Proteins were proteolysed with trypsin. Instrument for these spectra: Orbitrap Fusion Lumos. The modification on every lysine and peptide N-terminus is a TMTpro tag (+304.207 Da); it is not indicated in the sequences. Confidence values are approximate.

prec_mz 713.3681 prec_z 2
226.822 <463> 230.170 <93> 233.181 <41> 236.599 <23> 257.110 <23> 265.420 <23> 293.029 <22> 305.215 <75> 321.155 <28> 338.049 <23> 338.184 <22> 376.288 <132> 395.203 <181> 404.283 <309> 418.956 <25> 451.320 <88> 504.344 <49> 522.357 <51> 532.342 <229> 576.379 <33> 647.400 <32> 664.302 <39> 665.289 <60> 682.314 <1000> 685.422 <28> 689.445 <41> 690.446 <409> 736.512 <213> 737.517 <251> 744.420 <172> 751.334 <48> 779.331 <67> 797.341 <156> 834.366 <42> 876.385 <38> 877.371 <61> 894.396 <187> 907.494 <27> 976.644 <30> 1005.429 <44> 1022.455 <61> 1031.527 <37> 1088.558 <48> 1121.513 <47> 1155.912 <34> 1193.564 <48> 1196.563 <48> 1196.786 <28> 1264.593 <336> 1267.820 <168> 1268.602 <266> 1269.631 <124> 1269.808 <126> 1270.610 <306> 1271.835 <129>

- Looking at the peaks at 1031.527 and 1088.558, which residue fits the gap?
  Delta = 57.031; match: glycine (G) (residue mass 57.021).

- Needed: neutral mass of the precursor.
  1424.722 Da, where the mass equals 2 times (m/z − 1.00728).

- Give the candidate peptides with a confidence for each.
  VQPN[+0.9840]GTEGYR
Estimated confidence: 0.99

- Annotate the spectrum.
  338.184 -> y2 | 395.203 -> y3 | 682.314 -> y6 | 797.341 -> y7 | 894.396 -> y8 | 1022.455 -> y9 | 404.283 -> b1 | 532.342 -> b2 | 744.420 -> b4 | 1031.527 -> b7 | 1088.558 -> b8 | 321.155 -> y2-NH3 | 664.302 -> y6-H2O | 665.289 -> y6-NH3 | 779.331 -> y7-H2O | 876.385 -> y8-H2O | 877.371 -> y8-NH3 | 1005.429 -> y9-NH3 | 376.288 -> a1 | 504.344 -> a2 | 305.215 -> cleaved tag

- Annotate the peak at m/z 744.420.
  The peak at m/z 744.420 is b4: the first 4 residues (VQPN), charge 1+.

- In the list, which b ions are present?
  b1, b2, b4, b7 and b8.